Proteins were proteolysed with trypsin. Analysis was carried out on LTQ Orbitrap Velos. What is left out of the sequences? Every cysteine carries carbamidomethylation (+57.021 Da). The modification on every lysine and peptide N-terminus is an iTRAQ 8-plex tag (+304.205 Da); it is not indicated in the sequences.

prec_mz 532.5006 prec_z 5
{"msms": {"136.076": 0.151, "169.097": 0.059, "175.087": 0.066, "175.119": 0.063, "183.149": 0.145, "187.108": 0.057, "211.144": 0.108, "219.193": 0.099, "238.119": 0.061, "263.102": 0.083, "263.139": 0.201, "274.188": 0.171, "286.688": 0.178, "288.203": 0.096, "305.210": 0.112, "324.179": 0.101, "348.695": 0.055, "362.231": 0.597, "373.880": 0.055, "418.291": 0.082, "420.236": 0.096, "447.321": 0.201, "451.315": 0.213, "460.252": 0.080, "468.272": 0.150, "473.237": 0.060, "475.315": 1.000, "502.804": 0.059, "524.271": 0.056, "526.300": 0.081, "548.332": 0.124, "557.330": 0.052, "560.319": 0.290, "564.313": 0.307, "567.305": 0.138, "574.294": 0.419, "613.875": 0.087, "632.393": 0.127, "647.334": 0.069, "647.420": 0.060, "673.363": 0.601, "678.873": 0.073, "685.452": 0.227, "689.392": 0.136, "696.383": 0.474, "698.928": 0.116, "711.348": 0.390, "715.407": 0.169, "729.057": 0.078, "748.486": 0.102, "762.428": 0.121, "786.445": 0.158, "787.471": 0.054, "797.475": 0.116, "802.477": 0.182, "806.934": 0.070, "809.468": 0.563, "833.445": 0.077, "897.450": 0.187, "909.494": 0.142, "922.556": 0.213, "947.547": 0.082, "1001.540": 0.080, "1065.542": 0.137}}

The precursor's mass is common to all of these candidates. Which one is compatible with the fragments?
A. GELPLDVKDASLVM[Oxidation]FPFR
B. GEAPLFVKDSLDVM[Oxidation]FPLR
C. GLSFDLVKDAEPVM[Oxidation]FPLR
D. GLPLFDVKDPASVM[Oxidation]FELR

D (GLPLFDVKDPASVM[Oxidation]FELR).

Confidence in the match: firm, 99%
Peak labels: y1 at 175.119, y2 at 288.203, y4 at 564.313, y5 at 711.348, y7 at 897.450, y9 at 1065.542, y11 2+ at 806.934, y15 3+ at 696.383, y17 5+ at 460.252, b1 at 362.231, b2 at 475.315, b4 at 685.452, b6 at 947.547, b9 2+ at 797.475, y7-CH4SO at 833.445, y9-CH4SO at 1001.540, y9-H2O 2+ at 524.271, a2 at 447.321, internal-PLFD at 473.237, internal-DVKD at 762.428, whole tag at 305.210